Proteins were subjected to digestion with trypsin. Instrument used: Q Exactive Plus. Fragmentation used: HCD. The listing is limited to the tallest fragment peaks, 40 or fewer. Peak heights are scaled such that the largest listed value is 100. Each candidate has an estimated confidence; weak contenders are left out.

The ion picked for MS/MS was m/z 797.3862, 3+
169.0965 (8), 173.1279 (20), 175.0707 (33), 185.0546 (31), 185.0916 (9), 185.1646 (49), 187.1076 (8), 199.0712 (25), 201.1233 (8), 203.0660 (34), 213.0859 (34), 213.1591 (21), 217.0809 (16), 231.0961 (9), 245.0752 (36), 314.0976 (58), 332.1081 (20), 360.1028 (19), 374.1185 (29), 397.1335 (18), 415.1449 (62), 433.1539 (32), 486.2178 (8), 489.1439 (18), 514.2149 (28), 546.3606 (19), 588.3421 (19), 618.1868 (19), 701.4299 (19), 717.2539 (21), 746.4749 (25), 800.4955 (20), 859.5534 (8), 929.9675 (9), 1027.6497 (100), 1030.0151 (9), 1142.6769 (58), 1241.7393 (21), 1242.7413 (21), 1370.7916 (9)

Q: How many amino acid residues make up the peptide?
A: 22 residues long.

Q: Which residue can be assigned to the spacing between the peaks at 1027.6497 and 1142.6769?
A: Subtraction gives 115.0272, which matches the residue mass of aspartate (D) (115.0269).

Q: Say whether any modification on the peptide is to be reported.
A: None.

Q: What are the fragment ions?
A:
- y5+, 546.3606
- y7+, 746.4749
- y8+, 859.5534
- y10+, 1027.6497
- y11+, 1142.6769
- y12+, 1241.7393
- y13+, 1370.7916
- y17++, 929.9675
- y19++, 1030.0151
- b2+, 203.0660
- b3+, 332.1081
- b4+, 433.1539
- b2-H2O+, 185.0546
- b3-H2O+, 314.0976
- b4-H2O+, 415.1449
- b5-H2O+, 514.2149
- a2+, 175.0707
- internal PA, 169.0965
- internal TV-CO, 173.1279
- internal DP-CO, 185.0916
- internal SE-H2O, 199.0712
- internal TV, 201.1233
- internal DP, 213.0859
- internal SE, 217.0809
- internal ET, 231.0961
- internal DE, 245.0752
- internal DED, 360.1028
- internal EDE, 374.1185
- internal DEDE, 489.1439
- y12+ M+1, 1242.7413

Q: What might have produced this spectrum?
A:
1) DSETVDEDEEVDPALTVGTIKK (0.99)

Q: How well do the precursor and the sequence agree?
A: Calculated m/z 797.3867 implies an error of -0.7 ppm.

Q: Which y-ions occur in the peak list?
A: y5, y7, y8, y10, y11, y12, y13, y17 and y19.

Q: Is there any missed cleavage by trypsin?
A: Yes, 1; the enzyme did not cut after K21.